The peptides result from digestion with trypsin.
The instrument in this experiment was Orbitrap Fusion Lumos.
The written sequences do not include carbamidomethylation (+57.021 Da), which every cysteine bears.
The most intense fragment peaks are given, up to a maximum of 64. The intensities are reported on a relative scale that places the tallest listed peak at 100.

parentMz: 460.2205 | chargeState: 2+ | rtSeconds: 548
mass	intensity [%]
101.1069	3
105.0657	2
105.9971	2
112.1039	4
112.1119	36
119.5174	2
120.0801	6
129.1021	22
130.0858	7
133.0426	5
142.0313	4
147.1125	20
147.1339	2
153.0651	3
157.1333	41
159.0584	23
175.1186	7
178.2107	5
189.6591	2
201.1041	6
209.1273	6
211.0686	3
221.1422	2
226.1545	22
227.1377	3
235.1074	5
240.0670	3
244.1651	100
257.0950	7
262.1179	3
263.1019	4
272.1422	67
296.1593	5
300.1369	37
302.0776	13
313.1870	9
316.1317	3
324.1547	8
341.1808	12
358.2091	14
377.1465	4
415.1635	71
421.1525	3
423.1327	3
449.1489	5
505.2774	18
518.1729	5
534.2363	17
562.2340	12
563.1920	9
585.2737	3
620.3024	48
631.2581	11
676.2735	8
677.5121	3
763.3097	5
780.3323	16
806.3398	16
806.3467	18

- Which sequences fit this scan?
  LWDM[+15.9949]NPK
Posterior probability: 95%

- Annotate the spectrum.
  y2 244.1651
y1-H2O 129.1021
y2-H2O 226.1545
y1 147.1125
y6 806.3467
a4 534.2363
y3 358.2091
b4 562.2340
y3-NH3 341.1808
WDM[+15.9949]N internal 563.1920
b5 676.2735
y1-NH3 130.0858
WDM[+15.9949] internal 449.1489
y2-NH3 227.1377
Imm-K 101.1069

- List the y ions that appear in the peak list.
  y1, y2, y3 and y6.

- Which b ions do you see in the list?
  b4 and b5.

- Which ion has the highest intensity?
  At m/z 244.1651: y2, corresponding to the last 2 residues (PK), charge 1+.